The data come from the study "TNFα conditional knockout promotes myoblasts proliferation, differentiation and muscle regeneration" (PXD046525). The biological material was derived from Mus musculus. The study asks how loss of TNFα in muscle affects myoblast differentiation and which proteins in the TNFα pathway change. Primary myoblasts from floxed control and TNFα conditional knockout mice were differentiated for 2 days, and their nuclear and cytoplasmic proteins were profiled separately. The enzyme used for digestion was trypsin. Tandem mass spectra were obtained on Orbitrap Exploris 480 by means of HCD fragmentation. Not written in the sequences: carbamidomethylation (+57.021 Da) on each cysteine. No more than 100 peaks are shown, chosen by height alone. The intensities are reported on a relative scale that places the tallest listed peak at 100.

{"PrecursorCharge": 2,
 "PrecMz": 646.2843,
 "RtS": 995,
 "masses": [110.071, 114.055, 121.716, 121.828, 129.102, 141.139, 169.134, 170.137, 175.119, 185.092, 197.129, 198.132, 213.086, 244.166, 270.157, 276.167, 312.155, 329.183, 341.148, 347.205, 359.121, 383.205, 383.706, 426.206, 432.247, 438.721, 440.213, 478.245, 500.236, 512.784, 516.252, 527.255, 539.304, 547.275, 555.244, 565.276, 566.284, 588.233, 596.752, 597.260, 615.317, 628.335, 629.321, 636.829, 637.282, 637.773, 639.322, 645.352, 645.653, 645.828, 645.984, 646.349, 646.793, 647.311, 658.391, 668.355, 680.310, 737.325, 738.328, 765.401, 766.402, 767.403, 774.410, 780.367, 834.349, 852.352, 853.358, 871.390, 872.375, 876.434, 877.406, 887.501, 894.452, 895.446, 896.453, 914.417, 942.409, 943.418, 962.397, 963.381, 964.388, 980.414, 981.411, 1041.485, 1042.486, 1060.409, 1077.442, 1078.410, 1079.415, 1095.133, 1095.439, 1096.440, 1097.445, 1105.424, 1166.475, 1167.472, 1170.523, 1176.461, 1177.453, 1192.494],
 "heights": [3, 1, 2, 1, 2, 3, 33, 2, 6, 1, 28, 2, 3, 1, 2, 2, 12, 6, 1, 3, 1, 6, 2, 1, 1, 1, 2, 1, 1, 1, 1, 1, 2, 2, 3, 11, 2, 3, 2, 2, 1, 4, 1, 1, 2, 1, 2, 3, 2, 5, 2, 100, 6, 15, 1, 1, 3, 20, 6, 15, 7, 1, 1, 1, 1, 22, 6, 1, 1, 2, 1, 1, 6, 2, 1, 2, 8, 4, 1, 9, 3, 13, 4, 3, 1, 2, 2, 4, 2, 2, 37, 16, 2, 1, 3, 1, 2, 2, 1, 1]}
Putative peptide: [+26.0157]-VADQDGDSMATR
Reliability: 0.75
Neutral mass: 1290.554 Da
Ions assigned: 175.12 y1, 276.17 y2, 347.21 y3, 478.25 y4, 565.28 y5, 680.31 y6, 737.33 y7, 852.35 y8, 980.41 y9, 1095.44 y10, 1166.48 y11, 197.13 b2, 312.16 b3, 440.21 b4, 555.24 b5, 834.35 y8-H2O, 962.40 y9-H2O, 963.38 y9-NH3, 1078.41 y10-NH3, 169.13 a2, 637.28 p-H2O++, 637.77 p-NH3++, 359.12 internal DQD, 170.14 a2 iso1, 198.13 b2 iso1, 566.28 y5 iso1, 738.33 y7 iso1, 853.36 y8 iso1, 964.39 y9-NH3 iso1, 981.41 y9 iso1, 1079.42 y10-NH3 iso1, 1096.44 y10 iso1, 1097.45 y10 iso2, 1167.47 y11 iso1